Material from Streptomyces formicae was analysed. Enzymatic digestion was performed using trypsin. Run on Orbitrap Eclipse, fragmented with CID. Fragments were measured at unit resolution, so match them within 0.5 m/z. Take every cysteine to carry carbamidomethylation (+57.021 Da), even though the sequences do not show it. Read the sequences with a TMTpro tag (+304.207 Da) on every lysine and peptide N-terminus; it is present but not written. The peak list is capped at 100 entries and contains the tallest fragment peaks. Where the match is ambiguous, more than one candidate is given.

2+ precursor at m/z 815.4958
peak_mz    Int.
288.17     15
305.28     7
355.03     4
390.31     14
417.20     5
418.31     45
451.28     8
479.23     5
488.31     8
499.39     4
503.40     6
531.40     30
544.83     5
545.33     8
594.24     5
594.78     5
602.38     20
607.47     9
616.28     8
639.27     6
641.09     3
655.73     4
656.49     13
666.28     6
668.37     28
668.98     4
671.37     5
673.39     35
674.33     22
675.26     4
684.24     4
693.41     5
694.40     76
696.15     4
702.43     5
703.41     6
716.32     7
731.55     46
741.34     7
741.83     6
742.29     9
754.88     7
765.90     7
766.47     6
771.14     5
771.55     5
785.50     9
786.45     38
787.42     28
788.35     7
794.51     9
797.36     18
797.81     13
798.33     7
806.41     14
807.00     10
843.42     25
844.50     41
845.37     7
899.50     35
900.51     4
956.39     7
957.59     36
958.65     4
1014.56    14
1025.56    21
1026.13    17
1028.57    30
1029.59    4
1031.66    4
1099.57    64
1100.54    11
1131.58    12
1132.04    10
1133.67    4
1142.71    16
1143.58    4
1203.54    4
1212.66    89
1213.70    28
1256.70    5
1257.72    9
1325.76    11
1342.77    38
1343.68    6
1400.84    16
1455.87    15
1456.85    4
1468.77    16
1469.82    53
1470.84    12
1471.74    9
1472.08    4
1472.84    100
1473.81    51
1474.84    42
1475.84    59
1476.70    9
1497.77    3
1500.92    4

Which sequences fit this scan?
LLAELLGQAELR
Confidence: confident, 99%
Competing matches: none

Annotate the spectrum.
288.17 y2; 390.31 a1; 417.20 y3; 418.31 b1; 488.31 y4; 503.40 a2; 531.40 b2; 602.38 b3; 616.28 y5; 673.39 y6; 703.41 a4; 731.55 b4; 786.45 y7; 806.41 prec-H2O^2+; 844.50 b5; 845.37 b5 13C; 899.50 y8; 900.51 y8 13C; 957.59 b6; 958.65 b6 13C; 1014.56 b7; 1028.57 y9; 1029.59 y9 13C; 1099.57 y10; 1100.54 y10 13C; 1142.71 b8; 1143.58 b8 13C; 1212.66 y11; 1325.76 b10-NH3; 1342.77 b10; 1343.68 b10 13C; 1455.87 b11; 1456.85 b11 13C

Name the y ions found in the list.
y2, y3, y4, y5, y6, y7, y8, y9, y10 and y11.

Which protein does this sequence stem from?
Putative ATP-dependent helicase lhr (KY5_5887c, A0A291QHI9), residues 920 to 931 (shared; other genes: 1).